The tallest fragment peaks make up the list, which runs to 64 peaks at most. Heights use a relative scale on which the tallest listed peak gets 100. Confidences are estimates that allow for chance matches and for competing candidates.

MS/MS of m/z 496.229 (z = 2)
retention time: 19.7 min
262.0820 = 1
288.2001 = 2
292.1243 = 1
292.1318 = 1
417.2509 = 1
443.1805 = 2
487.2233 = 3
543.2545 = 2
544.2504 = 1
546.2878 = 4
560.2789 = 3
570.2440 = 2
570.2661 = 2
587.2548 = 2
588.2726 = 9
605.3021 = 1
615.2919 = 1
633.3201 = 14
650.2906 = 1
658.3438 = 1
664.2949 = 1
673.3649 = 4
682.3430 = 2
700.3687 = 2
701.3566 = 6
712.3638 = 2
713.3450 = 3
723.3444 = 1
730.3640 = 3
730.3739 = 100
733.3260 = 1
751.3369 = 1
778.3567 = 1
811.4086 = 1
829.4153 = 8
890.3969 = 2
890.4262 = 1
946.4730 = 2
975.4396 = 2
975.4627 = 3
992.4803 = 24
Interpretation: TC(cam)PSEELR
Confidence in the match: near certain, 99%
Alternative assignments: -
Mods: carbamidomethylation on C2
Monoisotopic mass: 990.4440 Da
Matched intensity: 59%
Bond coverage: 6 of 7
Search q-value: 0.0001
Stretches of unproven order: L7-R8
Fragment matches: 262.08 = b2; 288.20 = y2; 417.25 = y3; 443.18 = internal-PSEE; 487.22 = precursor-H2O++; 546.29 = y4; 633.32 = y5; 712.36 = y6-H2O; 713.35 = y6-NH3; 730.37 = y6; 890.40 = y7

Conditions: Taxonomy: Chryseobacterium nematophagum. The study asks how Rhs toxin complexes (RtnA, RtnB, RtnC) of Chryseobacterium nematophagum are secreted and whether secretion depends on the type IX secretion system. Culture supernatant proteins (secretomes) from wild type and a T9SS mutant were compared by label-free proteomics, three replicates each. The sample: material: culture supernatant (secreted proteins); genotype: wild type; time: overnight culture; extract: TCA precipitation. Digestion enzyme: trypsin. The instrument was timsTOF HT.